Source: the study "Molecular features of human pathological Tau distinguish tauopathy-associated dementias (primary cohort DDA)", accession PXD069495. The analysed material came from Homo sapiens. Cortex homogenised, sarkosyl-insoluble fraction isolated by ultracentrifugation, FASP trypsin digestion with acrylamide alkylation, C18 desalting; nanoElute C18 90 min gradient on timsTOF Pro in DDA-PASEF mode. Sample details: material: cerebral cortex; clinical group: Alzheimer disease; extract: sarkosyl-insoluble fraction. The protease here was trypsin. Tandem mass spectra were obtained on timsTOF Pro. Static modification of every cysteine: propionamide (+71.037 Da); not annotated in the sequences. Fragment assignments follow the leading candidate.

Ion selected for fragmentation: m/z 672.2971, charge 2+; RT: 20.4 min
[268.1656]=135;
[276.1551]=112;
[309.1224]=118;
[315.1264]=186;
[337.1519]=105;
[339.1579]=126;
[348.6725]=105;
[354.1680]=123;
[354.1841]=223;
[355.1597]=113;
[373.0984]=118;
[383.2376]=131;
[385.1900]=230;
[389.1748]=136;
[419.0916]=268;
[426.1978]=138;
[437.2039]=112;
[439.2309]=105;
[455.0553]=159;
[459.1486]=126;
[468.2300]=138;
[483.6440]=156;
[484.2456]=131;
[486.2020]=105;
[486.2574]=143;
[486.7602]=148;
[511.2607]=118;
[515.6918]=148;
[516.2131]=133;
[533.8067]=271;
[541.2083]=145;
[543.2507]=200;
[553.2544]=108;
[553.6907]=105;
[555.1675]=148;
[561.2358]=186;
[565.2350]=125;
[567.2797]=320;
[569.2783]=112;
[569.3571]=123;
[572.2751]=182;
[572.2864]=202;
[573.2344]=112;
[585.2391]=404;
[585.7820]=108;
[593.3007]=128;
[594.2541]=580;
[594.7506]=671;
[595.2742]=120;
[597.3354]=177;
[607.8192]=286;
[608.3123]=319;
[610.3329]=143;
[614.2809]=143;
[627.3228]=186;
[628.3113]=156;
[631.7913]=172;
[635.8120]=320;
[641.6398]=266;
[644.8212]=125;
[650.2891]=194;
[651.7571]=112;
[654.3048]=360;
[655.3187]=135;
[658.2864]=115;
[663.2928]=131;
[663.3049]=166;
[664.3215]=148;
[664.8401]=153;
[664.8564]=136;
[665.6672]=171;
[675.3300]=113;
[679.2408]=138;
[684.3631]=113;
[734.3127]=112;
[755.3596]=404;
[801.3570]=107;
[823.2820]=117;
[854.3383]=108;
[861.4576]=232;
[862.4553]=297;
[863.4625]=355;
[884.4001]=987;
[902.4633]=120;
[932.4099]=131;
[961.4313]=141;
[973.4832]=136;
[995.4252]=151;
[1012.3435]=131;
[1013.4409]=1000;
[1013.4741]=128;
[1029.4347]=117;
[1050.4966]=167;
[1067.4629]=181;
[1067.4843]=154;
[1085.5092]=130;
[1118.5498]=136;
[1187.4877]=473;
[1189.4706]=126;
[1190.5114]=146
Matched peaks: 276.1551 y2 +EK | 567.2797 y5 +GAY | 654.3048 y6 +S | 755.3596 y7 +T | 884.4001 y8 +E | 1013.4409 y9 +E | 1187.4877 y10 +C | 594.2541 y10++ | 995.4252 y9-H2O | 585.2391 y10-H2O++ | 663.2928 precursor-H2O++ | 594.7506 y10++ iso1
ID: GVCEETSGAYEK
Confidence in the match: 99%
Other possibilities: n/a
Modifications: only the fixed ones | Elemental formula: C55H86N14O23S | Monoisotopic mass: 1342.5711 Da | Precursor error: +6.4 ppm | Bonds covered: 7 of 11 | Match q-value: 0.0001